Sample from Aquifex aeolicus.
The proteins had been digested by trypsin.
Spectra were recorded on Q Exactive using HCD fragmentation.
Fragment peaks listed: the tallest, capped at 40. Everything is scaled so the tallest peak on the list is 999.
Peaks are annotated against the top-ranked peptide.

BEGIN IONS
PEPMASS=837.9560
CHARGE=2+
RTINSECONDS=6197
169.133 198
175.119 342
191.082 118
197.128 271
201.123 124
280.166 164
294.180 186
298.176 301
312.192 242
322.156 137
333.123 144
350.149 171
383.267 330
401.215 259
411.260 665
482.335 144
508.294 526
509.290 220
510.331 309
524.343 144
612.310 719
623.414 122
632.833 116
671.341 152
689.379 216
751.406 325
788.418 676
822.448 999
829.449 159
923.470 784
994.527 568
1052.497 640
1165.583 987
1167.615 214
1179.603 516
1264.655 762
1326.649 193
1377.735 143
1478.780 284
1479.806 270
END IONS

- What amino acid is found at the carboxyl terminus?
  That is arginine (R).

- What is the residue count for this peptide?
  Number of residues: 15.

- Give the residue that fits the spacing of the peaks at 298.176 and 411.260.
  The step is 113.084; leucine or isoleucine (L/I) has residue mass 113.084 and matches it.

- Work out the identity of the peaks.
  169.133 → a2+
175.119 → y1+
197.128 → b2+
280.166 → b3-H2O+
294.180 → internal-PTI-H2O
298.176 → b3+
312.192 → internal-PTI
383.267 → a4+
411.260 → b4+
482.335 → a5+
508.294 → y4+
510.331 → b5+
524.343 → internal-PTIVI
623.414 → b6+
632.833 → y11++
689.379 → y12++
751.406 → y6+
788.418 → y14++
829.449 → parent-NH3++
923.470 → y8+
1052.497 → y9+
1165.583 → y10+
1167.615 → b11+
1264.655 → y11+
1377.735 → y12+
1478.780 → y13+

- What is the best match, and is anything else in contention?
  VPTIVIEGDKDYGIR, 99%

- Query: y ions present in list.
  y1, y4, y6, y8, y9, y10, y11, y12, y13 and y14.

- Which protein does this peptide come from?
  Glutaredoxin-like protein (gua, O66753), residues 82 to 96.